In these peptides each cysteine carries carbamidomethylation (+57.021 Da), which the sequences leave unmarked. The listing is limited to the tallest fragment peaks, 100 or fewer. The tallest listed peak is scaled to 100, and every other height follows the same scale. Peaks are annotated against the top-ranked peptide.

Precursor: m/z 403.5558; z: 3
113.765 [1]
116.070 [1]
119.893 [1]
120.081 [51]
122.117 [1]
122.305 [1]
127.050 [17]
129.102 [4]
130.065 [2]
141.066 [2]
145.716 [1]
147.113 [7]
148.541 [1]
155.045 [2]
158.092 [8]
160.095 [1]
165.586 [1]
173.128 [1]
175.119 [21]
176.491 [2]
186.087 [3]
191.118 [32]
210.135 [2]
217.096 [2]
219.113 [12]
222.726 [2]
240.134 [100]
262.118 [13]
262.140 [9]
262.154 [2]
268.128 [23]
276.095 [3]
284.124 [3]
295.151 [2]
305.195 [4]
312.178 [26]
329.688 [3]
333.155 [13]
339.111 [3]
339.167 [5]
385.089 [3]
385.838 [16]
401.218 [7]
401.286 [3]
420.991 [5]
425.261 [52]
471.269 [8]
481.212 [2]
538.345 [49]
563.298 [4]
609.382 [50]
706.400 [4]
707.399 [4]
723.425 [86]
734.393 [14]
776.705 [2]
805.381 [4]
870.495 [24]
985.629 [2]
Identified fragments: 120.081 [immonium F] | 127.050 [a2] | 155.045 [b2] | 158.092 [y1-NH3] | 175.119 [y1] | 186.087 [NA internal] | 191.118 [AF-CO internal] | 219.113 [AF internal] | 240.134 [a3] | 262.118 [FN internal] | 268.128 [b3] | 295.151 [y2-NH3] | 305.195 [y5++] | 312.178 [y2] | 333.155 [AFN internal] | 339.167 [b4] | 425.261 [y3] | 471.269 [y8++] | 538.345 [y4] | 609.382 [y5] | 706.400 [y6-NH3] | 723.425 [y6] | 870.495 [y7]
Best hit: D(-18.01)GLAFNALIHR (85%)
Modified residues: dehydration on D1; Explained intensity: 83%; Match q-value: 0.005; Measured neutral mass: 1207.646 Da

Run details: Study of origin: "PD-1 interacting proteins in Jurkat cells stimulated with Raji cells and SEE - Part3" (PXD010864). Organism of origin: Homo sapiens. Conditions of this sample: strain: Jurkat T cells with Raji B cells; material: cell lysate; extract: Strep-Tactin affinity purification of PD-1 complexes. The peptides result from digestion with trypsin. The data come from Orbitrap Fusion Lumos. Fragment peaks have been charge-reduced to 1+ wherever their charge could be determined.